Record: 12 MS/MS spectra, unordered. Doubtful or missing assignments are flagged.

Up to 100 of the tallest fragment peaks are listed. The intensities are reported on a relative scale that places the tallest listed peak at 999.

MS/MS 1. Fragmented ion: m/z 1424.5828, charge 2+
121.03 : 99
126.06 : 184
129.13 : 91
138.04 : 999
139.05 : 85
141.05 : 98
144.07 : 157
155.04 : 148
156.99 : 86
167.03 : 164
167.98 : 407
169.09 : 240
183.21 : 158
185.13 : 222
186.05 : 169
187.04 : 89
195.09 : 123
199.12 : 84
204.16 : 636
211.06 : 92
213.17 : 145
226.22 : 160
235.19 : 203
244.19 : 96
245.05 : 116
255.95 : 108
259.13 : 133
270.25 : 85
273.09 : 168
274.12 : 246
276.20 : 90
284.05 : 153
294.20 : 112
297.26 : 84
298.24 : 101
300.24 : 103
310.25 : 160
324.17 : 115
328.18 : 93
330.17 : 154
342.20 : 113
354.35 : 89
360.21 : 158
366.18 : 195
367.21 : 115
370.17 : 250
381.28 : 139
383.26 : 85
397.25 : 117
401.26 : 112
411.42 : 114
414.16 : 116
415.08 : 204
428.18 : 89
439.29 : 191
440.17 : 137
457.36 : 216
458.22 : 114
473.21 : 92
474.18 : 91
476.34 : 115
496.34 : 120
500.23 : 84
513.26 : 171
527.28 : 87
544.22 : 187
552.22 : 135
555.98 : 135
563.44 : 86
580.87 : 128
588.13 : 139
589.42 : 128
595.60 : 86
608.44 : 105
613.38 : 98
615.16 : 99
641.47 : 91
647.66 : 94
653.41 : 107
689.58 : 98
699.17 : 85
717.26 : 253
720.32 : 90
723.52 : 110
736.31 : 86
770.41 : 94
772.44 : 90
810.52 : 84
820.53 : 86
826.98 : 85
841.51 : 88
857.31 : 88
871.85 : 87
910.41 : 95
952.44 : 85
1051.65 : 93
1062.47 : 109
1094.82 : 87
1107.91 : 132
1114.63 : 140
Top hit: none found

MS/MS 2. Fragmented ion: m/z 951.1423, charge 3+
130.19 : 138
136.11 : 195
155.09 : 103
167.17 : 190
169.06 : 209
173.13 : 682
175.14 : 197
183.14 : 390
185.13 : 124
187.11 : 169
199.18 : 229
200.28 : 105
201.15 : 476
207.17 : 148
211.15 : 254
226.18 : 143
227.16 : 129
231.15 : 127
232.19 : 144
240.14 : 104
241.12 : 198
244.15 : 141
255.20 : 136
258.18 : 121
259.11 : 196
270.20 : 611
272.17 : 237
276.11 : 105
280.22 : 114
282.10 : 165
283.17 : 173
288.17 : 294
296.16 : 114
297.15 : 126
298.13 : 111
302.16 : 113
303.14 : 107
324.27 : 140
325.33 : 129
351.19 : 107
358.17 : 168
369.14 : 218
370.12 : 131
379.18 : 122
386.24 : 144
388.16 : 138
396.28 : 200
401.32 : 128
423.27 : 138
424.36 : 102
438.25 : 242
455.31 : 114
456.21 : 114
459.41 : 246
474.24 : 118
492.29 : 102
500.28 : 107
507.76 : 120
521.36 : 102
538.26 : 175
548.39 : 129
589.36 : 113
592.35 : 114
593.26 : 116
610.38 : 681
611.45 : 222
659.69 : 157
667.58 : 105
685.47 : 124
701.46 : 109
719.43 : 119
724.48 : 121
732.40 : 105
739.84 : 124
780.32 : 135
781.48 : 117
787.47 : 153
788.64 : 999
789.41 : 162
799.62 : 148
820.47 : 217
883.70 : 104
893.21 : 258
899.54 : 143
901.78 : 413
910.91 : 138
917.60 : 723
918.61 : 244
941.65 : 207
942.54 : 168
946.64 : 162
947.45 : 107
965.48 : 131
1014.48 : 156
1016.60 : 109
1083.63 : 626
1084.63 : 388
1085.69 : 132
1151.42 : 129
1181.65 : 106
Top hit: no reliable match

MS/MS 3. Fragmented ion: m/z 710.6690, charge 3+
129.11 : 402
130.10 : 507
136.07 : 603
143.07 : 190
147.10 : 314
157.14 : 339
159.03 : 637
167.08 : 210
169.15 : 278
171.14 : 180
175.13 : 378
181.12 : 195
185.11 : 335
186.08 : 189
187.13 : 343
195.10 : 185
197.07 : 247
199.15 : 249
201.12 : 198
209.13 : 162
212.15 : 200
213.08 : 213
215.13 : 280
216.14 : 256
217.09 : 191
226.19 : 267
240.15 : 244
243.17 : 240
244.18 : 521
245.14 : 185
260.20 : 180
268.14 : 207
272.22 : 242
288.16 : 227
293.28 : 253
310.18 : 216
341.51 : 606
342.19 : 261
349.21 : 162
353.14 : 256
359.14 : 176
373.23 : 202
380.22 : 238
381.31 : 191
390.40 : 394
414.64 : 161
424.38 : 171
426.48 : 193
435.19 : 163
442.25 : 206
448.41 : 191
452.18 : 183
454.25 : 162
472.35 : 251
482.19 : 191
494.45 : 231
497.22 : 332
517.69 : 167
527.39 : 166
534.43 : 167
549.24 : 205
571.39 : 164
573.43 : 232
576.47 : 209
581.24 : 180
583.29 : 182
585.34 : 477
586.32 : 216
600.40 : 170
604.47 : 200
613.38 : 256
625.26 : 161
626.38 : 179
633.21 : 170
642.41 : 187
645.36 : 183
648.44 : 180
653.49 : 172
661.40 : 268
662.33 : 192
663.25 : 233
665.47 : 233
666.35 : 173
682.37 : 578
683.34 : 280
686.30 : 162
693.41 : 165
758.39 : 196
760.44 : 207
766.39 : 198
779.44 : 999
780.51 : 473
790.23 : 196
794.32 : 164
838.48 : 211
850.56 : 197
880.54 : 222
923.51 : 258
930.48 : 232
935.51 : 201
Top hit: KGS[Phospho]PVSEIGWETPPPESPR
ID confidence: probable, 95%
Alternatives: KGSPVS[Phospho]EIGWETPPPESPR, outside chance, 5%
Formula: C91H141N24O33P; Protein: Beta-1-syntrophin (Sntb1, Q99L88)
Fragment matches, assuming the first: y1 = 175.13, y2 = 272.22, y3 = 359.14, y5 = 585.34, y6 = 682.37, y7 = 779.44, y7^2+ = 390.40, y8 = 880.54, b3 = 353.14, b5 = 549.24, b9 = 935.51, y1-H2O = 157.14, W immonium = 159.03, y5 13C = 586.32, y7 13C = 780.51

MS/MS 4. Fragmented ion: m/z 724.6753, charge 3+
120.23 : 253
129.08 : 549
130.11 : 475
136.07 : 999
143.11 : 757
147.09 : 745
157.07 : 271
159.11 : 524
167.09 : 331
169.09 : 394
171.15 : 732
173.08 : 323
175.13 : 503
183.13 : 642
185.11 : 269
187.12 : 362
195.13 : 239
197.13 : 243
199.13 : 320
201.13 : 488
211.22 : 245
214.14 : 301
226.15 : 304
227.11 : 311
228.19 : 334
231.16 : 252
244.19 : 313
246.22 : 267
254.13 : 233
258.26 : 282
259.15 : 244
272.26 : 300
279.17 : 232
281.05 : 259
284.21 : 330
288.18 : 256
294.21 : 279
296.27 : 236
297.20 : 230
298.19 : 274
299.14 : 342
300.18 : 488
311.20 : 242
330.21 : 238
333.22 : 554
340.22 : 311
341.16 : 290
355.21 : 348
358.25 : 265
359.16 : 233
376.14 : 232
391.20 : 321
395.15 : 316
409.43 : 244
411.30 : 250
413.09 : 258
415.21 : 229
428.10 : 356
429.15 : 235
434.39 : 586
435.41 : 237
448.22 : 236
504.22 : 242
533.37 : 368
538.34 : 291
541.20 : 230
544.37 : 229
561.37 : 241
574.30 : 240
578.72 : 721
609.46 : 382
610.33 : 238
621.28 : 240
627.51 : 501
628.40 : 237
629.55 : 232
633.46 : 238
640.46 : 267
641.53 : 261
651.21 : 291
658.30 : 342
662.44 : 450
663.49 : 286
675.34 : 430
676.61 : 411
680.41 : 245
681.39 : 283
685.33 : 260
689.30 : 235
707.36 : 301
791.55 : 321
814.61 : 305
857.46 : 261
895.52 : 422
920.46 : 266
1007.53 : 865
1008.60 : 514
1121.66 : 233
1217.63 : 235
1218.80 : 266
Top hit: VAEFNNVT[Phospho]PLSEEEVTSVK
ID confidence: secure, 99%
Formula: C91H147N22O37P; Protein: Microtubule-associated protein 4 (Map4, P27546)
Fragment matches: y1 = 147.09, y2 = 246.22, y3 = 333.22, y4 = 434.39, y5 = 533.37, y6 = 662.44, y7 = 791.55, y8 = 920.46, y9 = 1007.53, y9^2+ = 504.22, y11 = 1217.63, y11^2+ = 609.46, b2 = 171.15, b3 = 300.18, b6 = 675.34, y2-H2O = 228.19, b8-H3PO4 = 857.46, b10-H2O^2+ = 574.30, a2 = 143.11, a3 = 272.26, F immonium = 120.23, y4 13C = 435.41, y9 13C = 1008.60

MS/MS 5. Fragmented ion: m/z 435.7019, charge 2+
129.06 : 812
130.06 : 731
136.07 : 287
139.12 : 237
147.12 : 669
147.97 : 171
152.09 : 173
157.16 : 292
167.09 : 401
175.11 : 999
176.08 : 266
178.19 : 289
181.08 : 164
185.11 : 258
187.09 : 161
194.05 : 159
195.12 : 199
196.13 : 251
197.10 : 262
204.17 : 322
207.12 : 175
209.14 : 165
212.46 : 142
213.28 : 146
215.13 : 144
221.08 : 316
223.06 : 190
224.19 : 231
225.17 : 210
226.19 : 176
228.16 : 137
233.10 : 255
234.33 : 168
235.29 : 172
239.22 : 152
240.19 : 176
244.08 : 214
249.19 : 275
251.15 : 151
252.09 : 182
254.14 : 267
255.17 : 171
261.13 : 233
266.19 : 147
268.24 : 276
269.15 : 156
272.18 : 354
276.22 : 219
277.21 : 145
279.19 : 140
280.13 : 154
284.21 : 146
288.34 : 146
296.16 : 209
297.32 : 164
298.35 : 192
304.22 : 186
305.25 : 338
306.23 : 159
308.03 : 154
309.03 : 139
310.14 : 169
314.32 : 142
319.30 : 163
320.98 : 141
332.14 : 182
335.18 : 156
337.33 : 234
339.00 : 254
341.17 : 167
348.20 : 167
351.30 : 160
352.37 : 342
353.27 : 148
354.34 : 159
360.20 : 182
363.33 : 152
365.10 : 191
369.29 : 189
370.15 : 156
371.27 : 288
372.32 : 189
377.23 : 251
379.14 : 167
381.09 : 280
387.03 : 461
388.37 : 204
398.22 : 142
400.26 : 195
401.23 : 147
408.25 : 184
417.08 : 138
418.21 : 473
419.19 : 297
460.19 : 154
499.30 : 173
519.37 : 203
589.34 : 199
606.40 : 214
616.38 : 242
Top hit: S[Phospho]PSTLTGK
ID confidence: secure, 99%
Formula: C33H60N9O16P; Protein: Signal-induced proliferation-associated 1-like protein 2 (Sipa1l2, Q80TE4)
Fragment matches: y1 = 147.12, y2 = 204.17, y3 = 305.25, y4 = 418.21, y5 = 519.37, y6 = 606.40, y7^2+ = 352.37, y1-H2O = 129.06, b2-H3PO4 = 167.09, b3-H3PO4 = 254.14, precursor-H3PO4^2+ = 387.03

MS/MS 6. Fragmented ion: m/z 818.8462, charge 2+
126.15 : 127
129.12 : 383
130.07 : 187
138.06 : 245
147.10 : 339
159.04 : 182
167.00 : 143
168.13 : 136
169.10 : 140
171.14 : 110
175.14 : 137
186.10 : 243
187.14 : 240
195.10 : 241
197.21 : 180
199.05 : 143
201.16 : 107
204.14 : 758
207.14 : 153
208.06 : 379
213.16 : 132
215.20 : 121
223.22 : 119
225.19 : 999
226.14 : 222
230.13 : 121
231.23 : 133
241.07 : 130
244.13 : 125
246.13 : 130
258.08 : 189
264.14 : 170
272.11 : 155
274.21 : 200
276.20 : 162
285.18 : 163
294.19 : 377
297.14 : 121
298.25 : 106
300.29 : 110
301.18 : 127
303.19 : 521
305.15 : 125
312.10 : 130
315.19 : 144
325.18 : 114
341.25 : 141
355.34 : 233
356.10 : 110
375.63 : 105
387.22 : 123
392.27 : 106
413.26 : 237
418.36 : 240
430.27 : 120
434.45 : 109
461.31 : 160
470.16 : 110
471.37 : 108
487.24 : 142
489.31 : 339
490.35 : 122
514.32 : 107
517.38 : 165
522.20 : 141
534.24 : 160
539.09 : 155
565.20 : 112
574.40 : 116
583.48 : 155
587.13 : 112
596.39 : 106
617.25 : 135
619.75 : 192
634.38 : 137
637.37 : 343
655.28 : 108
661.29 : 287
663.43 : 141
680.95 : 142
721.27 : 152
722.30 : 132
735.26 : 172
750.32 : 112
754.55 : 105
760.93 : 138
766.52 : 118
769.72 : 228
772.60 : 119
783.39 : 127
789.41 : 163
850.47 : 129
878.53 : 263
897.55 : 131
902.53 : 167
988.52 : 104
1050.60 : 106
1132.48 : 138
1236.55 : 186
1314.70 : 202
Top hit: SHS[Phospho]LDDLQGDADVGK
ID confidence: probable, 95%
Formula: C63H102N19O30P; Protein: SAM and SH3 domain-containing protein 1 (Sash1, P59808)
Fragment matches: y1 = 147.10, y2 = 204.14, y3 = 303.19, y4 = 418.36, y5 = 489.31, y7 = 661.29, y8 = 789.41, y9 = 902.53, y11 = 1132.48, b2 = 225.19, b6 = 735.26, y1-H2O = 129.12, y2-H2O = 186.10, y3-H2O = 285.18, y13-H3PO4 = 1314.70, b2-H2O = 207.14, b3-H3PO4 = 294.19, b4-H2O = 487.24, b5-H3PO4 = 522.20, b6-H3PO4 = 637.37, b7-H3PO4 = 750.32, b12-H3PO4 = 1236.55, y5 13C = 490.35

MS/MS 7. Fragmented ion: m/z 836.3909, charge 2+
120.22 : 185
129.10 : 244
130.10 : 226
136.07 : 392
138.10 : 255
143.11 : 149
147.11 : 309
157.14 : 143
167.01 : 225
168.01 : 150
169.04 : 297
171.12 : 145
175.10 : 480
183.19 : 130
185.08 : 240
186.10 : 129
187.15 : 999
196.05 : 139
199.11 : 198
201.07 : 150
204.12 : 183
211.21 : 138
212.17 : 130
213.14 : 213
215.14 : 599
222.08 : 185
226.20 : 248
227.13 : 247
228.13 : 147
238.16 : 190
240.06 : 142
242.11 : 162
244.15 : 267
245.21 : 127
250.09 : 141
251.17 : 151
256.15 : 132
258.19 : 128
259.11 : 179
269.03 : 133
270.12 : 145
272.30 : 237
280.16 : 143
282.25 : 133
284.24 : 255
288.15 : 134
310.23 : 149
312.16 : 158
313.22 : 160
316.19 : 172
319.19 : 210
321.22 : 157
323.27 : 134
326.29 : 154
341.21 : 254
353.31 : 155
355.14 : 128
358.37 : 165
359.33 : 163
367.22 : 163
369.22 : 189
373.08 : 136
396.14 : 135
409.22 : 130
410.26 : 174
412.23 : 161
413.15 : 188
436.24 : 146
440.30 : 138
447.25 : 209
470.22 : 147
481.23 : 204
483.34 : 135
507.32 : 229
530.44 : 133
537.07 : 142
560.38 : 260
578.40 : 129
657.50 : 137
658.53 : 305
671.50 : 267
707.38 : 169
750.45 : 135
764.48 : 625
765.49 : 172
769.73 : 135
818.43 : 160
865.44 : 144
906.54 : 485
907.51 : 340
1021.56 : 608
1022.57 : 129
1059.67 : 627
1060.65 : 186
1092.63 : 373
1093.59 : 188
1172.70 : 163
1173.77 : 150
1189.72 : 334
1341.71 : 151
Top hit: TLTS[Phospho]PADAAGFLQGSR
ID confidence: favoured, 80%
Alternatives: TLT[Phospho]SPADAAGFLQGSR, outside chance, 20%
Protein: Serine/threonine-protein kinase ULK1 (Ulk1, O70405)
Fragment matches, assuming the first: y1 = 175.10, y3 = 319.19, y4 = 447.25, y5 = 560.38, y6 = 707.38, y7 = 764.48, y9 = 906.54, y10 = 1021.56, y11 = 1092.63, y12 = 1189.72, b2 = 215.14, b3 = 316.19, b4 = 483.34, y1-H2O = 157.14, y2-H2O = 244.15, y8-NH3 = 818.43, a2 = 187.15, F immonium = 120.22, y7 13C = 765.49, y9 13C = 907.51, y10 13C = 1022.57, y11 13C = 1093.59

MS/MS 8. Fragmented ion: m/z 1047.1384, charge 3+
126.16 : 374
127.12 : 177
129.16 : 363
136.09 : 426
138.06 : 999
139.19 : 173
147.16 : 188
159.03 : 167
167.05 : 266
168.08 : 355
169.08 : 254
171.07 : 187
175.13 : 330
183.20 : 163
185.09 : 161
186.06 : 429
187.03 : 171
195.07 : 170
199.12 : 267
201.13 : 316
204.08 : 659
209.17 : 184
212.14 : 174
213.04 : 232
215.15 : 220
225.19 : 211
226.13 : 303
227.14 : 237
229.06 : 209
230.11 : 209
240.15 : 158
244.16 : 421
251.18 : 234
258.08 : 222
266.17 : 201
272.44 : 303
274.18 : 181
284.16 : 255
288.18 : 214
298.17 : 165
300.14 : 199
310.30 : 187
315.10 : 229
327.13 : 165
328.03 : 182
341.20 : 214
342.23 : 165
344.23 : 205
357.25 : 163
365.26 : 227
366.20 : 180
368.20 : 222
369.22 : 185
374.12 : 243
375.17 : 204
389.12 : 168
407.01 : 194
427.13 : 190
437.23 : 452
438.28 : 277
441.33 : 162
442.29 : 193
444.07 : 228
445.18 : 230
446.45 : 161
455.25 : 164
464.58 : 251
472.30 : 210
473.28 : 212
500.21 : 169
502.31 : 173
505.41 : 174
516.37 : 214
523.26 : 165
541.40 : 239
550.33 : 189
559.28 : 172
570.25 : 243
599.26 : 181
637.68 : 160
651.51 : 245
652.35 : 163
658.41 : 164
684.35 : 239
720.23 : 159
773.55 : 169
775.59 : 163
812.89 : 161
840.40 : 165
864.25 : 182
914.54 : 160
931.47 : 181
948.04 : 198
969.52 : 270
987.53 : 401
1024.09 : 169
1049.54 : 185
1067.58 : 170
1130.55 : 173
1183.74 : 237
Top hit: none found

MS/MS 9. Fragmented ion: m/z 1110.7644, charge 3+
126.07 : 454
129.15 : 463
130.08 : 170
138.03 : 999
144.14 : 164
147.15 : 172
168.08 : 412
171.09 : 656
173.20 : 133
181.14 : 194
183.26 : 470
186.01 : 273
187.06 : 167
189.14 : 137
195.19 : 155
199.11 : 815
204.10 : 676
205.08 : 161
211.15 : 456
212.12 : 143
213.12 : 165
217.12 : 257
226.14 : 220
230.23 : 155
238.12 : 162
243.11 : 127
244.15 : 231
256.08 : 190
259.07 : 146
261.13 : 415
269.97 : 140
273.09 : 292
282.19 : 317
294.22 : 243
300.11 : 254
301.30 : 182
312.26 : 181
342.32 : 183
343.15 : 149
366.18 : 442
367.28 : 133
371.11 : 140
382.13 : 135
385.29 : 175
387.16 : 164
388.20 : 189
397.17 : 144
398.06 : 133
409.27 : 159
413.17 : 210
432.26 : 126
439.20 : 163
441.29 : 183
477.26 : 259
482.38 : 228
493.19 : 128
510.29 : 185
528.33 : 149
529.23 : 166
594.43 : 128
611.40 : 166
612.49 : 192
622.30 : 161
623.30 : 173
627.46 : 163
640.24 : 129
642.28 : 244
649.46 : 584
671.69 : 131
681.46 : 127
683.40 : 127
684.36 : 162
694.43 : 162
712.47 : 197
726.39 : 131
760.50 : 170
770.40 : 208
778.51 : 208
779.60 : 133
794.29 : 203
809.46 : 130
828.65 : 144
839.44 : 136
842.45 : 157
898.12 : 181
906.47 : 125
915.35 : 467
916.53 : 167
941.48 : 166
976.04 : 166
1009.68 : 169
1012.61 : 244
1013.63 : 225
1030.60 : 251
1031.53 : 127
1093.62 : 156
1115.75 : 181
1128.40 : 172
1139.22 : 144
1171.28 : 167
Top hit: unassigned

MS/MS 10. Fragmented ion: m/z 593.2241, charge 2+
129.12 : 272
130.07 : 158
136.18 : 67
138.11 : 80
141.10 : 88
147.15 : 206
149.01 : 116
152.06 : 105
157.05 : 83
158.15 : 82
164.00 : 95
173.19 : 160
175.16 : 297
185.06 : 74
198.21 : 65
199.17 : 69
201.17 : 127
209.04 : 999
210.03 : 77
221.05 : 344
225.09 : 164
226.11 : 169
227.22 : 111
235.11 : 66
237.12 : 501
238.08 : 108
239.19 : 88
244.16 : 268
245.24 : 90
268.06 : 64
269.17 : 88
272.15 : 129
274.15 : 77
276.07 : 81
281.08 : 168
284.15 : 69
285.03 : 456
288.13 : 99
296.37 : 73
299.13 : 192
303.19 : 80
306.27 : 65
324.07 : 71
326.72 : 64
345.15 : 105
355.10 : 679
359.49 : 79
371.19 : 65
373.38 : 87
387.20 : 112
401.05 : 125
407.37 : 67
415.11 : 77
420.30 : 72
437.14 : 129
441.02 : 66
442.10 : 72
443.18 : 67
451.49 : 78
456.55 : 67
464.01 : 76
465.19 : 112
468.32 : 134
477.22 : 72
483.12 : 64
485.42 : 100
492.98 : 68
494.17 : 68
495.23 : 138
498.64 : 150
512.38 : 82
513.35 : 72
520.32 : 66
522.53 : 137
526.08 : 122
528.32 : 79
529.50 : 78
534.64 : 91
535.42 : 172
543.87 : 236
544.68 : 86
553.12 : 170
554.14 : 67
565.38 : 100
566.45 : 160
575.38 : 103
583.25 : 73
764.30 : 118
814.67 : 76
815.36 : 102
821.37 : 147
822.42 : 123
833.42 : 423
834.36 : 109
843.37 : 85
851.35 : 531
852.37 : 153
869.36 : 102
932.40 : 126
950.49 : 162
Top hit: HVSS[Phospho]EEMMR
ID confidence: probable, 90%
Alternatives: HVS[Phospho]SEEMMR, outside chance, 5%
Formula: C43H73N14O19PS2
Fragment matches, assuming the first: y1 = 175.16, y3 = 437.14, y4 = 566.45, b2 = 237.12, b3 = 324.07, y1-H2O = 157.05, y2-H2O = 288.13, y3-NH3 = 420.30, y6-H3PO4 = 764.30, y7-H3PO4 = 851.35, y8-H3PO4 = 950.49, a2 = 209.04, y7-H3PO4 13C = 852.37

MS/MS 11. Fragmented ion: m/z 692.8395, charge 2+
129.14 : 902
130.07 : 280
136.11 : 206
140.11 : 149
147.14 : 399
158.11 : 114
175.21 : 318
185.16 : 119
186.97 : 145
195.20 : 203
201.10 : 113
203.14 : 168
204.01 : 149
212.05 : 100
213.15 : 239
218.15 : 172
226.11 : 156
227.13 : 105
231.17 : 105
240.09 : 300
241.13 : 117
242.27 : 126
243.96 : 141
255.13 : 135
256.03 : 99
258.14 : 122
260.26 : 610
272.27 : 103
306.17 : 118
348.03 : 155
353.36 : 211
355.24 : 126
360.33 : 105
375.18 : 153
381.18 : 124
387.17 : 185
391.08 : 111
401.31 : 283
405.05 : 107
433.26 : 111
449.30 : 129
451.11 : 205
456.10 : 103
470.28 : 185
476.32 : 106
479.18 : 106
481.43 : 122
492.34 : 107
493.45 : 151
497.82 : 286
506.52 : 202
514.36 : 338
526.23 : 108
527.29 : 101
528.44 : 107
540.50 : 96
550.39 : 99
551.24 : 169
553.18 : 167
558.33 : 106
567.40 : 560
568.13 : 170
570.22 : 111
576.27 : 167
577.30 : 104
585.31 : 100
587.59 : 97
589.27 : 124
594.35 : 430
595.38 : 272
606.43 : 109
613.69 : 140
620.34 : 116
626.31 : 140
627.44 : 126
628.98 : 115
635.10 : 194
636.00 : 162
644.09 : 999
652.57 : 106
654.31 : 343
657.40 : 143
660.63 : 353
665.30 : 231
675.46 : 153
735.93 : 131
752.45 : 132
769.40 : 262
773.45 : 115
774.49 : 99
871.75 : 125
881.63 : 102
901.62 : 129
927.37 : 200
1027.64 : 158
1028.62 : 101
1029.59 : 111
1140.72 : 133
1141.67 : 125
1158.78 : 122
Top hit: KEQKLST[Phospho]DDLK
ID confidence: uncertain, 55%
Alternatives: KEQKLS[Phospho]TDDLK, uncertain, 45%
Protein: Sodium channel regulatory subunit beta-2 (Scn2b, Q56A07)
Fragment matches, assuming the first: y1 = 147.14, y2 = 260.26, y3 = 375.18, y10^2+ = 628.98, b2 = 258.14, b4 = 514.36, y1-H2O = 129.14, y2-H2O = 242.27, y5-NH3 = 654.31, y7-H3PO4 = 773.45, y8-H3PO4 = 901.62, y9-H3PO4 = 1029.59, y10-H3PO4 = 1158.78, b2-H2O = 240.09, b9-H3PO4 = 1027.64, b10-H3PO4 = 1140.72, precursor-H3PO4^2+ = 644.09, b9-H3PO4 13C = 1028.62

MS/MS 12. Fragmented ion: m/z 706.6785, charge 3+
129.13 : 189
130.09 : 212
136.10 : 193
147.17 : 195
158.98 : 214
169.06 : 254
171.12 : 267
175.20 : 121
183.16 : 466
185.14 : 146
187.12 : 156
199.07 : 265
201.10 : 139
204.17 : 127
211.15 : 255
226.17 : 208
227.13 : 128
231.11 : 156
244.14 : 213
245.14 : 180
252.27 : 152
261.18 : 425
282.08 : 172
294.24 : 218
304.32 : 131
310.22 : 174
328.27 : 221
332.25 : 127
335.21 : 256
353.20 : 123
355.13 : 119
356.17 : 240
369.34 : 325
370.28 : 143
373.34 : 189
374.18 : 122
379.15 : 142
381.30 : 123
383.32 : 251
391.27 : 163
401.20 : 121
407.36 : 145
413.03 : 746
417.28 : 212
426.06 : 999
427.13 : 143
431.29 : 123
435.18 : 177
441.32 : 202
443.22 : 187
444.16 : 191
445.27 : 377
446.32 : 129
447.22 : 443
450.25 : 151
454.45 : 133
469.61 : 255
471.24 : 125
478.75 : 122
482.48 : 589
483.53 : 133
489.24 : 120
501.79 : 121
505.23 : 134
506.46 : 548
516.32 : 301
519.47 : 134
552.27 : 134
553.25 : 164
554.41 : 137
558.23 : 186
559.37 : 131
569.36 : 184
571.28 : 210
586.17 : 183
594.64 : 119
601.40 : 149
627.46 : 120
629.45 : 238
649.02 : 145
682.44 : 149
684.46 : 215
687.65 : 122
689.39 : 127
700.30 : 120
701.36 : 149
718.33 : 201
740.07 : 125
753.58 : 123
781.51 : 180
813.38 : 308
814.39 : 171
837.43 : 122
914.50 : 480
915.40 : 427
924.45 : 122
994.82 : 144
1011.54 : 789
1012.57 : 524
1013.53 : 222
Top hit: LPAYLATS[Phospho]PIPTEDQFFK
ID confidence: probable, 85%
Alternatives: LPAYLAT[Phospho]SPIPTEDQFFK, outside chance, 15%
Formula: C97H145N20O31P; Protein: Phosphatidate phosphatase LPIN2 (Lpin2, Q99PI5)
Fragment matches, assuming the first: y1 = 147.17, y2 = 294.24, y3 = 441.32, y4 = 569.36, y5 = 684.46, y6 = 813.38, y7 = 914.50, y8 = 1011.54, y8^2+ = 506.46, y14^2+ = 837.43, b2 = 211.15, b4 = 445.27, b6 = 629.45, y1-H2O = 129.13, y1-NH3 = 130.09, y4-NH3 = 552.27, a2 = 183.16, Y immonium = 136.10, b4 13C = 446.32, y6 13C = 814.39, y8 13C = 1012.57

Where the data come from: The sample material stems from Mus musculus. Instrument = Orbitrap Fusion Lumos. Low-resolution MS/MS; allow 0.5 m/z on fragment masses.